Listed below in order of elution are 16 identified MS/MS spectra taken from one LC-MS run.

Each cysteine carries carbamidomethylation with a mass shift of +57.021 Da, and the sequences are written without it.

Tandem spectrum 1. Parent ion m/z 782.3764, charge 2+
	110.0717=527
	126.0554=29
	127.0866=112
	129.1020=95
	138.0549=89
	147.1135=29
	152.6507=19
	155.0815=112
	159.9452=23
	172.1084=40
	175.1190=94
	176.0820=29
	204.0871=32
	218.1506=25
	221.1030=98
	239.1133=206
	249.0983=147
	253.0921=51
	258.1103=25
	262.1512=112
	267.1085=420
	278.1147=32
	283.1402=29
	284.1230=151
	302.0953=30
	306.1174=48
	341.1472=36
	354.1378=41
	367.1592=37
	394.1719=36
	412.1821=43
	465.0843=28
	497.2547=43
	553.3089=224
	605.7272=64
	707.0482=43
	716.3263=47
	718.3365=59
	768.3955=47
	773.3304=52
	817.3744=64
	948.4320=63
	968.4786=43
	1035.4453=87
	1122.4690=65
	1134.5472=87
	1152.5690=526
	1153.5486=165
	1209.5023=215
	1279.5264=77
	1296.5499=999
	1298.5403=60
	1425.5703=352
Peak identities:
147.1135 → y1
218.1506 → y2
553.3089 → y5
768.3955 → y7
968.4786 → y9
1152.5690 → y11
718.3365 → y14++
283.1402 → b4
412.1821 → b5
129.1020 → y1-H2O
1134.5472 → y11-H2O
394.1719 → b5-H2O
284.1230 → PGE internal
341.1472 → GPGE internal
110.0717 → H immonium
Candidate: AGPGEPSEATNPHTAK (almost certain)
Elemental formula: C65H102N20O25
Probable second peptide in the scan: HESSSSMTSHTESR, charge 2, m/z 781.83; its peaks: y1 175.1190, y2 262.1512, b2 267.1085, b3 354.1378, y7 817.3744, y9 1035.4453, y12 1296.5499

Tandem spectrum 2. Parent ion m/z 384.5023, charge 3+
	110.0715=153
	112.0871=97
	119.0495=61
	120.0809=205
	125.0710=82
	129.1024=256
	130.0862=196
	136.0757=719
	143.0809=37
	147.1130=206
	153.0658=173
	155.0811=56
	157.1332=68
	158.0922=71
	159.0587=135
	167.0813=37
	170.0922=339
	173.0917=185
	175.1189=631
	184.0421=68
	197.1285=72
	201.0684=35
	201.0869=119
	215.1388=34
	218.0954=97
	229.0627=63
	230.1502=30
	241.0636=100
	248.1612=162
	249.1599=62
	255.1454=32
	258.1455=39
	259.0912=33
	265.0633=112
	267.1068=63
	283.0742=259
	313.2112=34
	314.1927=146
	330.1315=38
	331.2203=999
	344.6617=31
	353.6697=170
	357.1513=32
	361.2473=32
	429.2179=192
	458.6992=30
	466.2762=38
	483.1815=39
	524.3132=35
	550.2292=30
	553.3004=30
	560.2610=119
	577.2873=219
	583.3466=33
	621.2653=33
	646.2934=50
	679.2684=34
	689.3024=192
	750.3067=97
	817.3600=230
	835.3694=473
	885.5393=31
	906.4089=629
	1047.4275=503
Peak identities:
175.1189 → y1
331.2203 → y2
577.2873 → y4
353.6697 → y5++
835.3694 → y6
906.4089 → y7
158.0922 → y1-NH3
313.2112 → y2-H2O
314.1927 → y2-NH3
429.2179 → y3-NH3
560.2610 → y4-NH3
689.3024 → y5-NH3
344.6617 → y5-H2O++
817.3600 → y6-H2O
229.0627 → b2-NH3
218.0954 → a2
173.0917 → AE-CO internal
201.0869 → AE internal
259.0912 → EE internal
330.1315 → AEE internal
112.0871 → R-NH3 immonium
Candidate: NMAEEMDRR (almost certain)
Elemental formula: C43H74N16O17S2

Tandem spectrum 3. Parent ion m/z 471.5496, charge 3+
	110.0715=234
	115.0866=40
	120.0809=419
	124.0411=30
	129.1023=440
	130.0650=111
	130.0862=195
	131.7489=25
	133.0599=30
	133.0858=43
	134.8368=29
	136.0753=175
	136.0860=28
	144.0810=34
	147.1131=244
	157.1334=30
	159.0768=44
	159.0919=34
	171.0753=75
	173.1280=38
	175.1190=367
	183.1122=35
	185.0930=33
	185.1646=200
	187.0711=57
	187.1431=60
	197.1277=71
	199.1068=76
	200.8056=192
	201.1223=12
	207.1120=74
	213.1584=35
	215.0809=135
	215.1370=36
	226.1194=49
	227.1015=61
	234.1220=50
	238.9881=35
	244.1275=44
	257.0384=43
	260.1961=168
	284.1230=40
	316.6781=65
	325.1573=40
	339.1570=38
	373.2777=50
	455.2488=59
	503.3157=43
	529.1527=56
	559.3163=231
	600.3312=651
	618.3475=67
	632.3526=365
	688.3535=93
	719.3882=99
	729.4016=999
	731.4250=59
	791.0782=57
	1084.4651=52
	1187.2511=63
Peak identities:
147.1131 → y1
260.1961 → y2
503.3157 → y4
618.3475 → y5
719.3882 → y6
129.1023 → y1-H2O
130.0862 → y1-NH3
600.3312 → y5-H2O
234.1220 → a2
120.0809 → F immonium
Candidate: NFGEDMTDDKLK (highly likely)
Elemental formula: C59H93N15O23S

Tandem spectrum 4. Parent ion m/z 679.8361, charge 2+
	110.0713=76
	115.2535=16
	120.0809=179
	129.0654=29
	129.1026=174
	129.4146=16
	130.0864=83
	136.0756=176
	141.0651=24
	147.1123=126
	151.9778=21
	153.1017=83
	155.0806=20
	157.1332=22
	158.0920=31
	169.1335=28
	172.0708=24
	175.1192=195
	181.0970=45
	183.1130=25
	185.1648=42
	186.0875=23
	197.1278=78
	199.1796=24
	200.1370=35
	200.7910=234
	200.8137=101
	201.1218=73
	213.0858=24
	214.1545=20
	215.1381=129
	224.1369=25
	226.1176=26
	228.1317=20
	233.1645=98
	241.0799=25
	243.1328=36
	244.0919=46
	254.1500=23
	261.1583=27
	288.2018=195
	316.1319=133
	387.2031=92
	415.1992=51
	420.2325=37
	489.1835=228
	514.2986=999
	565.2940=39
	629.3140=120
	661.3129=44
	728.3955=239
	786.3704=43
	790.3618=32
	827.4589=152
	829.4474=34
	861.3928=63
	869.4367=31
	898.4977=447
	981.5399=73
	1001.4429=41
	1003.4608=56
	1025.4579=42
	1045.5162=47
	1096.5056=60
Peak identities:
175.1192 → y1
288.2018 → y2
514.2986 → y4
629.3140 → y5
728.3955 → y6
827.4589 → y7
898.4977 → y8
1045.5162 → y9
158.0920 → y1-NH3
981.5399 → y9-CH4SO
213.0858 → DP internal
215.1381 → EL-CO internal
243.1328 → EL internal
316.1319 → PM(ox)A internal
415.1992 → PM(ox)AV internal
Candidate: TDPM(ox)AVVDPELR (almost certain)
Elemental formula: C57H95N15O21S

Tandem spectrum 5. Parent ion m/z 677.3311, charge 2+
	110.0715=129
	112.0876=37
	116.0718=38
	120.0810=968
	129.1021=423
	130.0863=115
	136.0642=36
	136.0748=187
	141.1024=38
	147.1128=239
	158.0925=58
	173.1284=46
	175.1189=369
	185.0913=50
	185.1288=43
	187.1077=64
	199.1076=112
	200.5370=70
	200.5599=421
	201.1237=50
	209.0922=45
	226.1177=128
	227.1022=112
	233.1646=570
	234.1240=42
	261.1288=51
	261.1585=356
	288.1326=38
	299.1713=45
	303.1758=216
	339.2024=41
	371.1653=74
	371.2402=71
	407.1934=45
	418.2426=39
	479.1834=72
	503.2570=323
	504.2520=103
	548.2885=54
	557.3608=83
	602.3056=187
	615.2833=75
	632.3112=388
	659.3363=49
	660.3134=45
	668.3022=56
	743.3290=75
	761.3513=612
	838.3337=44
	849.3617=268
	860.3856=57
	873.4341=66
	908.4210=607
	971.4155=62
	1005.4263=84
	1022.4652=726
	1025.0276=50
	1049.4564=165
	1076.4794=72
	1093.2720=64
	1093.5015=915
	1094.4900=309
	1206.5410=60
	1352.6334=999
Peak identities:
175.1189 → y1
504.2520 → y4
632.3112 → y5
761.3513 → y6
908.4210 → y7
1022.4652 → y8
1093.5015 → y9
261.1585 → b2
158.0925 → y1-NH3
615.2833 → y5-NH3
1076.4794 → y9-NH3
233.1646 → a2
185.1288 → LA internal
299.1713 → LAN internal
112.0876 → R-NH3 immonium
120.0810 → F immonium
Candidate: FLANFEQNNTR (almost certain)
Elemental formula: C59H88N18O19

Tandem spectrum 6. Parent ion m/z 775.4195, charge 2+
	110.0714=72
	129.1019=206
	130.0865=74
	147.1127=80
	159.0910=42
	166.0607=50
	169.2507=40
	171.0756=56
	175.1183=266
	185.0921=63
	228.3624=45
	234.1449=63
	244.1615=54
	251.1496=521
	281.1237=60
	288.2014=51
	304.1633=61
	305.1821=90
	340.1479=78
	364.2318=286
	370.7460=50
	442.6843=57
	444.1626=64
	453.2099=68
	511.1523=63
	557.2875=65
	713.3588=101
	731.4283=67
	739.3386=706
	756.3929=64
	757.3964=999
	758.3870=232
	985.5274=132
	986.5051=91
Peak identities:
147.1127 → y1
234.1449 → y2
305.1821 → y3
985.5274 → y10
251.1496 → b2
364.2318 → b3
129.1019 → y1-H2O
130.0865 → y1-NH3
185.0921 → PS internal
110.0714 → H immonium
Candidate: LHLSNPLPSNATASK (highly likely)
Elemental formula: C67H112N20O22

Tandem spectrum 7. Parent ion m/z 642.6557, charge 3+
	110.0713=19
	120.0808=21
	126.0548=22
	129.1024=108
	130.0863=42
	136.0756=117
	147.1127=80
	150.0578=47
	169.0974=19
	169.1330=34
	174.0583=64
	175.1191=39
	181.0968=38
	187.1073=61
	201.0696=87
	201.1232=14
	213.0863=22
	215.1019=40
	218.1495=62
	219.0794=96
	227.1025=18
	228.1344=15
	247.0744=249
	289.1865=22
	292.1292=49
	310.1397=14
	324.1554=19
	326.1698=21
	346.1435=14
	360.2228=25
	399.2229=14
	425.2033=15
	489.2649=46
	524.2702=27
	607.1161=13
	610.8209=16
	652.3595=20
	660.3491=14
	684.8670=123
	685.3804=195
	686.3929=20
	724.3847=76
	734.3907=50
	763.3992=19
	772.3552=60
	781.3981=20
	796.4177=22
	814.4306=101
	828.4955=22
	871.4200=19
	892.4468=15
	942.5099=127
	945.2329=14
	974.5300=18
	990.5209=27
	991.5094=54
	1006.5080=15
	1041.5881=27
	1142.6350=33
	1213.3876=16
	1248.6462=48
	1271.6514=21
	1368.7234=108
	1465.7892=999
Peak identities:
147.1127 → y1
218.1495 → y2
289.1865 → y3
360.2228 → y4
489.2649 → y5
685.3804 → y7
814.4306 → y8
942.5099 → y9
1041.5881 → y10
1142.6350 → y11
1368.7234 → y13
684.8670 → y13++
1465.7892 → y14
247.0744 → b2
346.1435 → b3
129.1024 → y1-H2O
130.0863 → y1-NH3
201.1232 → y2-NH3
796.4177 → y8-H2O
724.3847 → y14-H2O++
219.0794 → a2
187.1073 → DV-CO internal
213.0863 → DP internal
215.1019 → DV internal
227.1025 → PE internal
310.1397 → DPP internal
324.1554 → PPE internal
326.1698 → EPV internal
425.2033 → PPET internal
524.2702 → PPETV internal
652.3595 → PPETVK internal
Candidate: MDVDPPETVKEPVEAAAK (almost certain)
Elemental formula: C83H136N20O30S

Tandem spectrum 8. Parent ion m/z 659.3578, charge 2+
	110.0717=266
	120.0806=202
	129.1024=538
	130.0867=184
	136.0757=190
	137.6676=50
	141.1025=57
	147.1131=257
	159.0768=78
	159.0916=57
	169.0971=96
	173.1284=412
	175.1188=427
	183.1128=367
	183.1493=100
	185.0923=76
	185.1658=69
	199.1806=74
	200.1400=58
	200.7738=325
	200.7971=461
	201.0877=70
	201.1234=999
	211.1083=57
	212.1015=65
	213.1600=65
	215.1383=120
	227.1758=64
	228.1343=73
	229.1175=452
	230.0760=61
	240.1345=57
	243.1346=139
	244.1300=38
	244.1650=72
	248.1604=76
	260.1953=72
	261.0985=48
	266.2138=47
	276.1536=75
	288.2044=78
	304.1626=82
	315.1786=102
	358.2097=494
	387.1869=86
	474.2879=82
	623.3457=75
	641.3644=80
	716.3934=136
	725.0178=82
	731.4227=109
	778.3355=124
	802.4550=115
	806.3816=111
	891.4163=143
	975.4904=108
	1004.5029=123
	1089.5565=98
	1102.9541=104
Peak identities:
147.1131 → y1
276.1536 → y2
778.3355 → y6
891.4163 → y7
1004.5029 → y8
201.1234 → b2
129.1024 → y1-H2O
130.0867 → y1-NH3
387.1869 → y3-NH3
183.1128 → b2-H2O
173.1284 → a2
Candidate: TVLLICDVQEK (almost certain)
Elemental formula: C57H100N14O19S

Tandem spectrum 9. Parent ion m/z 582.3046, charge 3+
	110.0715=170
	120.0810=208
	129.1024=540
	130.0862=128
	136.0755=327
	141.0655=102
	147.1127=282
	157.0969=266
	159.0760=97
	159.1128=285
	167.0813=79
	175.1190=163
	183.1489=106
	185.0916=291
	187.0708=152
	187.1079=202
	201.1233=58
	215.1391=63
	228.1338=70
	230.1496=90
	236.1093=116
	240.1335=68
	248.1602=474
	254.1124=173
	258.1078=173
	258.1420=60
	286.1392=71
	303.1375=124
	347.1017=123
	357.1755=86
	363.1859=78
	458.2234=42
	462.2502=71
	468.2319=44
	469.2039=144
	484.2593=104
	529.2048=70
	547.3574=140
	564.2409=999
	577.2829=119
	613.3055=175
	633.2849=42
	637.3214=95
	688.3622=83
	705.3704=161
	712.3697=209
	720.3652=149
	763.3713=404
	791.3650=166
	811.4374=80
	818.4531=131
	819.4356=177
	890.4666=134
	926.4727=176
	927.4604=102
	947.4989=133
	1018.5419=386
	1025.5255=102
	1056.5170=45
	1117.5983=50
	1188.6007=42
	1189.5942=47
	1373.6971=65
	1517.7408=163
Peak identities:
147.1127 → y1
248.1602 → y2
363.1859 → y3
462.2502 → y4
577.2829 → y5
705.3704 → y6
818.4531 → y7
947.4989 → y8
1018.5419 → y9
1117.5983 → y10
185.0916 → b2
129.1024 → y1-H2O
130.0862 → y1-NH3
230.1496 → y2-H2O
688.3622 → y6-NH3
167.0813 → b2-H2O
254.1124 → b3-H2O
157.0969 → a2
228.1338 → VAG internal
240.1335 → SVA-H2O internal
258.1078 → AGE internal
258.1420 → SVA internal
286.1392 → GEV internal
357.1755 → VAGE internal
458.2234 → KDVD internal
Candidate: SPSVAGEVAELKDVDTK (almost certain)
Elemental formula: C74H125N19O29
Probable second peptide in the scan: ADDPSAYVDVVETAHR, charge 3, m/z 582.28; its peaks: y1 175.1190, b2 187.0708, y4 484.2593, y5 613.3055, y6 712.3697, y7 811.4374, y10 1188.6007

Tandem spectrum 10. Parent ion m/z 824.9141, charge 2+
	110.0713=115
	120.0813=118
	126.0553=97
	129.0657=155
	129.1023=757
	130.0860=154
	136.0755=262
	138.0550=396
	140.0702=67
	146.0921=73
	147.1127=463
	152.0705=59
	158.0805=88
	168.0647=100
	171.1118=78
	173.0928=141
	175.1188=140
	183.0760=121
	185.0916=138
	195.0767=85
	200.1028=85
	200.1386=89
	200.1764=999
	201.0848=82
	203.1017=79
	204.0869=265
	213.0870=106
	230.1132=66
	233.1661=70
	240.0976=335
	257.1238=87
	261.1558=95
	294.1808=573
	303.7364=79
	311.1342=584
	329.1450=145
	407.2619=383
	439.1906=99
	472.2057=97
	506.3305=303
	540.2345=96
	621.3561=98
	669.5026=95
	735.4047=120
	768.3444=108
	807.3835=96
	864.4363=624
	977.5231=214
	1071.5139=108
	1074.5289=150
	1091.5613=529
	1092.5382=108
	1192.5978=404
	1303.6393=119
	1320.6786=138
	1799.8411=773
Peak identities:
147.1127 → y1
294.1808 → y2
407.2619 → y3
506.3305 → y4
621.3561 → y5
735.4047 → y6
864.4363 → y7
977.5231 → y8
1091.5613 → y9
1192.5978 → y10
1320.6786 → y11
201.0848 → b2
329.1450 → b3
129.1023 → y1-H2O
130.0860 → y1-NH3
1074.5289 → y9-NH3
1303.6393 → y11-NH3
183.0760 → b2-H2O
311.1342 → b3-H2O
439.1906 → b4-H2O
540.2345 → b5-H2O
768.3444 → b7-NH3
173.0928 → a2
200.1028 → AQ internal
230.1132 → QT internal
257.1238 → QQ internal
261.1558 → LF internal
120.0813 → F immonium
Candidate: EAQQTNIENDVLFK (almost certain)
Elemental formula: C71H113N19O26

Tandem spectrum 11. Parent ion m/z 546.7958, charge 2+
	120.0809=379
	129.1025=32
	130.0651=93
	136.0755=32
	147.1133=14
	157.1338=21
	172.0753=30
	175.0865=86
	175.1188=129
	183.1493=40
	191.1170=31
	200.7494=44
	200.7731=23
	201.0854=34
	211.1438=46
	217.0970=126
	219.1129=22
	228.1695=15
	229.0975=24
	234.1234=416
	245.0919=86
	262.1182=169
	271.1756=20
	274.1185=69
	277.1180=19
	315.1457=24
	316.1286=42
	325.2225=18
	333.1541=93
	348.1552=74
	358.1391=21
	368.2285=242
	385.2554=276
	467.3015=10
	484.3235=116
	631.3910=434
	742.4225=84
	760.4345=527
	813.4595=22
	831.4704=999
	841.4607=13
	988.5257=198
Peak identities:
175.1188 → y1
385.2554 → y3
484.3235 → y4
631.3910 → y5
760.4345 → y6
831.4704 → y7
262.1182 → b2
333.1541 → b3
271.1756 → y2-NH3
368.2285 → y3-NH3
467.3015 → y4-NH3
742.4225 → y6-H2O
813.4595 → y7-H2O
245.0919 → b2-NH3
315.1457 → b3-H2O
316.1286 → b3-NH3
234.1234 → a2
183.1493 → PL-CO internal
191.1170 → FA-CO internal
201.0854 → AE internal
211.1438 → PL internal
219.1129 → FA internal
277.1180 → EF internal
348.1552 → FAE internal
120.0809 → F immonium
Candidate: NFAEFVPLR (almost certain)
Elemental formula: C52H77N13O13

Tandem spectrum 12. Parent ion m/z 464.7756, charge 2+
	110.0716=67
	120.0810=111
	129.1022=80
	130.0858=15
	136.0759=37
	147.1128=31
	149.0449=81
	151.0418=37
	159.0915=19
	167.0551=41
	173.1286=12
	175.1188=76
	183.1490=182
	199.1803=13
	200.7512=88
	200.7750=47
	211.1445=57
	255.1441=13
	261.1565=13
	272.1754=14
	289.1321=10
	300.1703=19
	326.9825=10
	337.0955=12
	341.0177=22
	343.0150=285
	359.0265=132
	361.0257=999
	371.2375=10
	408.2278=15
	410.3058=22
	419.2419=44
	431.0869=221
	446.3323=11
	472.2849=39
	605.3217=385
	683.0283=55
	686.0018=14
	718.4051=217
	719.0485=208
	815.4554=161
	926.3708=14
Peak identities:
175.1188 → y1
419.2419 → y3
605.3217 → y4
718.4051 → y5
815.4554 → y6
408.2278 → y6++
211.1445 → b2
289.1321 → y2-NH3
183.1490 → a2
159.0915 → W immonium
Candidate: IPIWIMR (almost certain)
Elemental formula: C45H73N11O8S

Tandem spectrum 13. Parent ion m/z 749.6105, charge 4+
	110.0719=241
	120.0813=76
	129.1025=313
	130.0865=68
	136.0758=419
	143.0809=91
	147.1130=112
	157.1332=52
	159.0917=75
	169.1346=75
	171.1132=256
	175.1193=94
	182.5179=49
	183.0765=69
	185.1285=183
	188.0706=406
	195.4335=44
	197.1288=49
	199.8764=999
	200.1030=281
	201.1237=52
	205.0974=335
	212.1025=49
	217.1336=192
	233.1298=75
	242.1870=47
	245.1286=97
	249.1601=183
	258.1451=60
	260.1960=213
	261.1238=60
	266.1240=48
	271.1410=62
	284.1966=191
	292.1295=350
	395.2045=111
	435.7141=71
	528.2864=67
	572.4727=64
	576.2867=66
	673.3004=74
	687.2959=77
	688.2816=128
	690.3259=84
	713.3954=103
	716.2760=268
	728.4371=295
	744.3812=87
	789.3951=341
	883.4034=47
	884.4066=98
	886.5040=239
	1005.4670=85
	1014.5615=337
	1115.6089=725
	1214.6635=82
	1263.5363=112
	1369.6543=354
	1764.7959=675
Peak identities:
147.1130 → y1
260.1960 → y2
883.4034 → y7
1263.5363 → y10
1764.7959 → y14
197.1288 → b2
789.3951 → b7
395.2045 → b7++
129.1025 → y1-H2O
130.0865 → y1-NH3
242.1870 → y2-H2O
687.2959 → y11-H2O++
169.1346 → a2
576.2867 → PNVHQ internal
110.0719 → H immonium
120.0813 → F immonium
136.0758 → Y immonium
Candidate: VPNVHQNPTPFPYLQHNESCNFDIK (highly likely)
Elemental formula: C134H195N37O40S

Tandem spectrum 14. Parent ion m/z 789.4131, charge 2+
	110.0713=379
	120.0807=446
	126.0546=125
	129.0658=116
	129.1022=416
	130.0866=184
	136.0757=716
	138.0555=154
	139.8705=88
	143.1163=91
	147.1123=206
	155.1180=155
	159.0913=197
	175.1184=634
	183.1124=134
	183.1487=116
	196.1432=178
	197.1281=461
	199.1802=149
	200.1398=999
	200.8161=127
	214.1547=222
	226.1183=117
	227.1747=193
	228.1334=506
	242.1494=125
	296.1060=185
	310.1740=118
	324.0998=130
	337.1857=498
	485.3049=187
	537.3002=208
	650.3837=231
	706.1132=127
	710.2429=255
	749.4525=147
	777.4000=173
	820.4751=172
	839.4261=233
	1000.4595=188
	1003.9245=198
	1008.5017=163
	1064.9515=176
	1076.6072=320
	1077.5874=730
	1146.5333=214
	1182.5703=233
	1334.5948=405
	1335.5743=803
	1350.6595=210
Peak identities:
147.1123 → y1
310.1740 → y2
537.3002 → y5
650.3837 → y6
749.4525 → y7
228.1334 → b2
129.1022 → y1-H2O
130.0866 → y1-NH3
200.1398 → a2
242.1494 → AAV internal
136.0757 → Y immonium
Candidate: NINTDEAAVLGAVYK (highly likely)
Elemental formula: C69H112N18O24

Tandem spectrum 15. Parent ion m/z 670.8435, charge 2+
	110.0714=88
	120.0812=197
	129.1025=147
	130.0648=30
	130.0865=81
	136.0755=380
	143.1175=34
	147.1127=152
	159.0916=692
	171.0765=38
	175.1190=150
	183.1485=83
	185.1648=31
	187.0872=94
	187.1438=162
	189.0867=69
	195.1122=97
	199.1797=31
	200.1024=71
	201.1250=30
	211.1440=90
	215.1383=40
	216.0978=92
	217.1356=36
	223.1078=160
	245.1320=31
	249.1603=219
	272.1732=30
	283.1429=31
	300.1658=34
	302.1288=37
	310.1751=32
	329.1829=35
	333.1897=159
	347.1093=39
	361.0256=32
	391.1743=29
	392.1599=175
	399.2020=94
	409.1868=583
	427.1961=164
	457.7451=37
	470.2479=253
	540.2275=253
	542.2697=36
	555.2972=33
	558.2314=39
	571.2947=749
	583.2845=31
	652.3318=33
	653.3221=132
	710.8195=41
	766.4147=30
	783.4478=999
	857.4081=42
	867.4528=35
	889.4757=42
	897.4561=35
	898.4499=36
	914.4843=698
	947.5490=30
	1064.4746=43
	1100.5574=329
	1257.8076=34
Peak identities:
175.1190 → y1
333.1897 → y3
470.2479 → y4
571.2947 → y5
783.4478 → y7
914.4843 → y8
457.7451 → y8++
427.1961 → b3
558.2314 → b4
766.4147 → y7-NH3
897.4561 → y8-NH3
409.1868 → b3-H2O
540.2275 → b4-H2O
653.3221 → b5-H2O
399.2020 → a3
201.1250 → VT internal
217.1356 → ML-CO internal
245.1320 → ML internal
110.0714 → H immonium
159.0916 → W immonium
Candidate: (pyro)-QIW(ox)MLVTHGTR (almost certain)
Elemental formula: C60H93N17O16S

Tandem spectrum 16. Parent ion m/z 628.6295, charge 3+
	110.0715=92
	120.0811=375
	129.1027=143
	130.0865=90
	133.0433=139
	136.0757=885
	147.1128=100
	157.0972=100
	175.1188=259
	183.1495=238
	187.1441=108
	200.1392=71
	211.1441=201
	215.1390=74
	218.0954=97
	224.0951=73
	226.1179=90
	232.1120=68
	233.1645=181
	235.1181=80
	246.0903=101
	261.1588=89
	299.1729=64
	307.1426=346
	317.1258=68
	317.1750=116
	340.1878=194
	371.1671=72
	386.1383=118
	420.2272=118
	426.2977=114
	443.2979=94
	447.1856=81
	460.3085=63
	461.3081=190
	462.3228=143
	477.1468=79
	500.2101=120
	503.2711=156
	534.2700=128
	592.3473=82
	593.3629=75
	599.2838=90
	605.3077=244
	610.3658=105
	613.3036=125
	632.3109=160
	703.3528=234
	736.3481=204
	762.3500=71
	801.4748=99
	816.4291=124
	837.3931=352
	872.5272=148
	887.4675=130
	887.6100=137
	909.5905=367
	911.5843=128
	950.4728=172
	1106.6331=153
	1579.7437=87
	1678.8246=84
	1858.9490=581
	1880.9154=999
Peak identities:
147.1128 → y1
307.1426 → y2
420.2272 → y3
534.2700 → y4
605.3077 → y5
736.3481 → y6
837.3931 → y7
950.4728 → y8
129.1027 → y1-H2O
130.0865 → y1-NH3
299.1729 → ANI internal
317.1258 → MAN internal
340.1878 → PLE internal
599.2838 → PLECV internal
133.0433 → C(cam) immonium
136.0757 → Y immonium
Candidate: GDYPLECVLTMANICK (almost certain)
Elemental formula: C80H130N20O26S3

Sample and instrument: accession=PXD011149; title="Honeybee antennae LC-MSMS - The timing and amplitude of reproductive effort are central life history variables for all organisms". The sample was sourced from Apis mellifera. Nurse bee antennae homogenized in liquid nitrogen, urea/thiourea/CHAPS lysis, trypsin digestion, high pH reversed-phase fractionation into 7 fractions; nano-LC-MS/MS on Q Exactive HF with EASY-nLC 1200; label-free quantification in PEAKS. The peptides result from digestion with trypsin.